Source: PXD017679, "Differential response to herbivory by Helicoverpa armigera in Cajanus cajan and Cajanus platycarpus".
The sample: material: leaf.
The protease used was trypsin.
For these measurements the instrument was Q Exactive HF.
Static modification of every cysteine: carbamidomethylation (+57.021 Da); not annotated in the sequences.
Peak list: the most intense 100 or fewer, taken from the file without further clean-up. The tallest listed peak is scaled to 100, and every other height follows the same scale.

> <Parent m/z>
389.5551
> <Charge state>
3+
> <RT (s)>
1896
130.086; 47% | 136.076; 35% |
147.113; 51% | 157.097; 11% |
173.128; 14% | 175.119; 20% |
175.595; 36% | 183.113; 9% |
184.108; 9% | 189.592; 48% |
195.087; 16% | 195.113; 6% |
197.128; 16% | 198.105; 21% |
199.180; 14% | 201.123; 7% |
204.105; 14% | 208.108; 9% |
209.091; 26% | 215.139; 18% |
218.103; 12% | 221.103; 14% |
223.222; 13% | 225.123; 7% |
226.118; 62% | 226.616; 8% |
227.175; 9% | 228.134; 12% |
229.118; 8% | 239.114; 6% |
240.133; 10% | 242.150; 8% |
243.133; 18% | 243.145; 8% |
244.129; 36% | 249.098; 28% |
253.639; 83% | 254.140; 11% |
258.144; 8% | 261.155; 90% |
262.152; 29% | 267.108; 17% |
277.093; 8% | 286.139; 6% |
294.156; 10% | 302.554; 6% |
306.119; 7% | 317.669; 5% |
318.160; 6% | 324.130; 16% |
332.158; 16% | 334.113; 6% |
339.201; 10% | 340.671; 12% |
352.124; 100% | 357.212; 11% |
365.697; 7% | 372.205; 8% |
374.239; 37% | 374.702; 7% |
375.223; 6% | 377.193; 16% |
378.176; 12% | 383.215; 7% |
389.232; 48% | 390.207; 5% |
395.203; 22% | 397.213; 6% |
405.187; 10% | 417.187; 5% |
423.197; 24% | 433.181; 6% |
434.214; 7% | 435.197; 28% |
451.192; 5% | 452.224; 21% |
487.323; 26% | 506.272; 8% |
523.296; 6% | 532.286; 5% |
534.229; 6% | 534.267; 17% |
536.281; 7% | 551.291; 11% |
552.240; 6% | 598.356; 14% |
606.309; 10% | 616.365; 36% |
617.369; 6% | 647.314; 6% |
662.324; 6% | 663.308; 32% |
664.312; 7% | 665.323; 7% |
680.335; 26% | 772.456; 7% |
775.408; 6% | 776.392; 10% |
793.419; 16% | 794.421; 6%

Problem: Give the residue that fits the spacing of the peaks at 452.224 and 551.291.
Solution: The match is valine (V): gap 99.067, residue mass 99.068.

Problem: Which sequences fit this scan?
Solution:
1. KEHGVELLNK (very high)

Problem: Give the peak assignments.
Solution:
y2 261.155
y1 147.113
b3-NH3²⁺ 189.592
y1-NH3 130.086
y3 374.239
y5 616.365
y2-NH3 244.129
b6-NH3 663.308
int. EH-H2O 249.098
b4-NH3 435.197
b6 680.335
y4 487.323
int. EHGV 423.197
b3 395.203
b4 452.224
b3²⁺ 198.105
int. EL-CO 215.139
int. EL 243.133
int. EH 267.108
b5-NH3 534.267
b7 793.419
int. EHG 324.130
b3-H2O 377.193
b6-NH3²⁺ 332.158
int. HG 195.087
y5-H2O 598.356
int. LL-CO 199.180
b6²⁺ 340.671
b4-NH3²⁺ 218.103
b3-NH3 378.176
int. LN 228.134
y3-NH3 357.212
int. GV 157.097
b5 551.291
b7-NH3 776.392
b2-H2O 240.133
int. HGV 294.156
int. LL 227.175
b2 258.144
int. VE 229.118
b4²⁺ 226.616
y2-H2O 243.145
b6-NH3 13C 664.312
int. VE-CO 201.123
b4-H2O 434.214
int. EHG-H2O 306.119
y7 772.456
int. EL-H2O 225.123
b7²⁺ 397.213
int. EH-CO 239.114
b6-H2O 662.324
int. GVE 286.139
b7 13C 794.421
a5 523.296
b7-H2O 775.408
y5 13C 617.369

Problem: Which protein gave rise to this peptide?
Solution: peptidylprolyl isomerase (KK1_046615, A0A151QQR2), residues 178 to 187.

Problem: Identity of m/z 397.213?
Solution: The peak at m/z 397.213 is the ion b7²⁺, which here means the first 7 residues (KEHGVEL), charge 2+.

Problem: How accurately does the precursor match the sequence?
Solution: From the calculated m/z, 389.5558, an error of -1.8 ppm follows.